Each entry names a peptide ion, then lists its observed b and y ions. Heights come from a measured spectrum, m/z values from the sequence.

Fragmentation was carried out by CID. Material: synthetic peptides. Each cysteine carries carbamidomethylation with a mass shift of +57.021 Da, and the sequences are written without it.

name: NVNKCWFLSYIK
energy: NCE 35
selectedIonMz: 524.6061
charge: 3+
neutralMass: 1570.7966
m_z: [949.435,802.366,770.445,729.384,713.353,679.850,656.811,623.376,622.828,616.287,575.279,558.781,510.292,478.766,475.221,456.257,423.260,401.687,385.726,312.192,214.119]
relInt: [30,70,110,40,40,999,10,370,20,30,30,10,220,40,170,10,40,80,40,30,90]
assignment: ["b7","b6","y6","y11^2","b11^2","y10^2","b10^2","y5","y9^2","b5","b9^2","y8^2","y4","y7^2","b7^2","b4","y3","b6^2","y6^2","y5^2","b2"]

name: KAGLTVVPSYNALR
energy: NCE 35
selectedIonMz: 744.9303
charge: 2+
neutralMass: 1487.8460
m_z: [1360.758,1314.742,1289.721,1232.700,1119.616,1018.568,919.500,820.431,766.482,723.378,680.883,669.429,657.874,616.854,601.332,570.361,473.283,471.293,410.719,370.245]
relInt: [170,20,70,40,290,230,460,999,10,70,60,380,10,20,10,120,20,40,10,50]
assignment: ["y13","b13","y12","y11","y10","y9","y8","y7","b8","y6","y13^2","b7","b13^2","y11^2","b12^2","b6","y4","b5","y7^2","b4"]

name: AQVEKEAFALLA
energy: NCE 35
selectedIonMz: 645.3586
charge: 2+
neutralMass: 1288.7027
m_z: [1090.614,1087.578,991.546,974.494,903.457,862.503,756.389,685.352,609.840,605.366,600.835,556.309,545.811,544.293,534.329,496.277,487.751,428.214,387.260,316.223,299.171,203.139,200.103]
relInt: [96,370,55,274,178,27,137,27,27,41,862,96,55,999,110,41,287,55,68,55,27,68,27]
assignment: ["y10","b10","y9","b9","b8","y8","b7","b6","y11^2","y6","b11^2","b5","y10^2","b10^2","y5","y9^2","b9^2","b4","y4","y3","b3","y2","b2"]

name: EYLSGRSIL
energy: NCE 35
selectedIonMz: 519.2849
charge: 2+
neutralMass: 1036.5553
m_z: [906.468,793.384,745.457,706.352,632.373,545.341,493.229,488.319,454.764,453.738,406.197,397.196,373.232,332.218,293.113,245.186]
relInt: [117,67,383,33,999,733,100,117,83,483,250,33,233,67,233,100]
assignment: ["b8","b7","y7","b6","y6","y5","b4","y4","y8^2","b8^2","b3","b7^2","y7^2","y3","b2","y2"]

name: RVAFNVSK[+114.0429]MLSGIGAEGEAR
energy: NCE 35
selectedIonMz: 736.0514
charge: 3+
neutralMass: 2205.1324
m_z: [1260.688,1190.583,1147.604,1059.543,1025.523,1016.564,980.999,975.989,946.459,940.470,916.478,887.967,859.427,823.446,809.914,802.405,787.927,774.426,760.380,759.417,702.874,689.321,687.394,674.364,632.300,630.848,595.795,588.325,574.306,561.263,530.275,508.785,474.282,473.733,432.220,430.217,401.706,387.716,375.199,345.164,344.200,327.214,316.654,294.666,256.177,246.156]
relInt: [20,90,50,190,40,100,190,40,739,80,100,120,549,150,60,220,100,290,190,230,230,999,689,220,260,180,70,220,210,180,90,50,130,40,130,40,30,20,40,20,20,60,20,20,30,70]
assignment: ["b10","y12","b9","y11","y19^2","b8","b18^2","y18^2","y10","y17^2","b17^2","b16^2","y9","b15^2","y15^2","y8","b14^2","b7","y14^2","b13^2","b12^2","y7","b6","b11^2","y6","b10^2","y12^2","b5","b9^2","y5","y11^2","b8^2","b4","y10^2","y4","y9^2","y8^2","b7^2","y3","y7^2","b6^2","b3","y6^2","b5^2","b2","y2"]

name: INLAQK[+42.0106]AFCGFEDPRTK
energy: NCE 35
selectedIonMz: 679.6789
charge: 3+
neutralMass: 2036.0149
m_z: [1536.715,1088.556,962.473,949.474,945.962,928.525,905.451,895.438,848.909,817.388,813.391,781.457,749.361,745.384,711.348,710.420,664.309,646.826,628.790,616.341,573.292,555.256,544.781,540.314,501.314,475.241,412.255,373.196,341.218,251.161,228.134]
relInt: [10,10,320,20,30,20,999,10,460,20,559,30,330,20,20,50,130,40,120,40,20,80,30,30,190,30,40,20,90,40,130]
assignment: ["b13","b9","y16^2","y8","b16^2","b8","y15^2","b15^2","y14^2","b14^2","y13^2","b7","y12^2","y6","b12^2","b6","y11^2","b11^2","y10^2","y5","b10^2","y9^2","b9^2","b5","y4","y8^2","b4","y6^2","b3","y4^2","b2"]

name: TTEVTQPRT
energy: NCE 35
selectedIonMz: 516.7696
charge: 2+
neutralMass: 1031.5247
m_z: [913.474,830.437,701.394,660.320,602.326,532.261,501.278,466.246,457.241,431.214,415.722,373.219,332.145,301.666,276.167,203.103]
relInt: [240,450,280,350,629,80,300,110,929,290,90,999,120,20,30,190]
assignment: ["b8","y7","y6","b6","y5","b5","y4","y8^2","b8^2","b4","y7^2","y3","b3","y5^2","y2","b2"]

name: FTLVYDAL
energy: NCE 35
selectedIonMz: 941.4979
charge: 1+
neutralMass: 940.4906
m_z: [810.403,794.429,739.366,693.382,624.339,580.298,481.229,461.276,362.207]
relInt: [999,41,560,153,194,112,102,163,31]
assignment: ["b7","y7","b6","y6","b5","y5","y4","b4","b3"]

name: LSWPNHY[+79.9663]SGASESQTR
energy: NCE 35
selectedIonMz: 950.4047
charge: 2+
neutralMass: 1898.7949
m_z: [1513.607,1496.584,1416.554,1409.552,1302.511,1280.510,1193.478,1165.452,1122.440,1065.419,978.387,922.422,893.863,850.347,835.390,778.369,757.307,748.796,735.357,708.781,707.332,705.280,651.759,620.300,598.298,561.724,533.213,491.257,404.225,387.203]
relInt: [20,20,110,20,40,20,20,90,10,10,40,190,170,490,90,70,999,200,50,160,110,20,40,60,20,10,10,190,30,10]
assignment: ["y13","b13","y12","b12","y11","b11","b10","y10","b9","b8","b7","y9","y15^2","y14^2","y8","y7","y13^2","b13^2","b6","y12^2","y6","b12^2","y11^2","y5","b5","b9^2","b8^2","y4","y3","b3"]

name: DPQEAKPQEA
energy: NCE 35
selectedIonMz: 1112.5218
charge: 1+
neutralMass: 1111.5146
m_z: [1023.474,997.495,900.442,772.384,669.320,643.341,572.304,541.225,470.188,444.209]
relInt: [70,999,20,20,50,30,20,260,40,10]
assignment: ["b9","y9","y8","y7","b6","y6","y5","b5","b4","y4"]

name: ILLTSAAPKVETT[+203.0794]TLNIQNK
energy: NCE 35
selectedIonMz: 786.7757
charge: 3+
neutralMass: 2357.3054
m_z: [1235.648,1224.720,1123.672,1106.607,1066.576,1049.586,1010.034,994.630,985.556,959.510,929.014,915.994,895.561,880.475,871.993,844.957,830.473,815.451,796.430,767.466,764.927,732.383,729.425,682.849,670.413,618.328,616.341,612.864,599.376,567.804,562.340,528.339,502.298,497.818,441.307,415.740,389.214,365.216,340.259,261.156,227.175]
relInt: [20,60,150,90,979,80,689,50,480,639,110,909,20,929,240,829,330,210,20,10,100,40,779,50,380,130,999,150,390,40,80,160,370,20,190,60,330,20,140,220,90]
assignment: ["y9","b12","b11","b19^2","y18^2","b18^2","y17^2","b10","b17^2","y16^2","b16^2","y15^2","b9","y14^2","b15^2","y13^2","y7","b14^2","y12^2","b8","b13^2","y11^2","y6","y10^2","b7","y9^2","y5","b12^2","b6","y8^2","b11^2","b5","y4","b10^2","b4","y7^2","y3","y6^2","b3","y2","b2"]